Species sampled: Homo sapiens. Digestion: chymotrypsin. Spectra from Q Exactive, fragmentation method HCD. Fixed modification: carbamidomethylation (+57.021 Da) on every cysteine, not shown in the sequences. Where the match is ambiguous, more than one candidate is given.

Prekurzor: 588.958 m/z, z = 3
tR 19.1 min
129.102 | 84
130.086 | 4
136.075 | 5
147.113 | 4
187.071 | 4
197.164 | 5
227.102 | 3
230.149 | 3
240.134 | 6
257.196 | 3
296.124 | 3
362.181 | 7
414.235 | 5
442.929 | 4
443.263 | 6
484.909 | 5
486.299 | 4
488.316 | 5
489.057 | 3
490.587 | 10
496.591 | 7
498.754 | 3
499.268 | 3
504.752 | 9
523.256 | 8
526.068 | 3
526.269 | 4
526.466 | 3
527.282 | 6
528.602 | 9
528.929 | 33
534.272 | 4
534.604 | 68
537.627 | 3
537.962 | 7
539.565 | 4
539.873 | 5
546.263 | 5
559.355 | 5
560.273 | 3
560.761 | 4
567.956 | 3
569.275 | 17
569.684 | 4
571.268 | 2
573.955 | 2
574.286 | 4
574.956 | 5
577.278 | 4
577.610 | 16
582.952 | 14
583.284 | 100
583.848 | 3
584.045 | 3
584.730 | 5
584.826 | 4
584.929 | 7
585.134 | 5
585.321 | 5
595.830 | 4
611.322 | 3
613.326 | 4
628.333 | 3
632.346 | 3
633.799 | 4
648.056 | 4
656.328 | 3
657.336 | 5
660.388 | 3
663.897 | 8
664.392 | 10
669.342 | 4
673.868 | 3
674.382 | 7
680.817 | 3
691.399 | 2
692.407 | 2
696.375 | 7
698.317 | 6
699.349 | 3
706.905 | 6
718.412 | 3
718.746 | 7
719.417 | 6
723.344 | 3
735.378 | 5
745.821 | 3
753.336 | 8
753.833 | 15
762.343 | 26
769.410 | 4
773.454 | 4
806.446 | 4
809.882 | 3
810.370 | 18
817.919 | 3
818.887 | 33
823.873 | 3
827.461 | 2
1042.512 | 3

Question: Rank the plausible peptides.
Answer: KLQEEERERRDNY
Est. probability: 0.99
Other contenders: none close

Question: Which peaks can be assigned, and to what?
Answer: precursor-NH3³⁺ 583.284, y12²⁺ 818.887, y11²⁺ 762.343, y12-NH3²⁺ 810.370, y8²⁺ 569.275, y11-NH3²⁺ 753.833, precursor-H2O³⁺ 582.952, y7²⁺ 504.752, y11-H2O²⁺ 753.336, y5²⁺ 362.181, y10²⁺ 698.317, b11²⁺ 735.378, immonium Y 136.075, y12³⁺ 546.263, y8-NH3²⁺ 560.761, y9²⁺ 633.799, b10-NH3²⁺ 669.342, b8 1042.512, y12-H2O²⁺ 809.882, y2 296.124, y8-H2O²⁺ 560.273, b5 628.333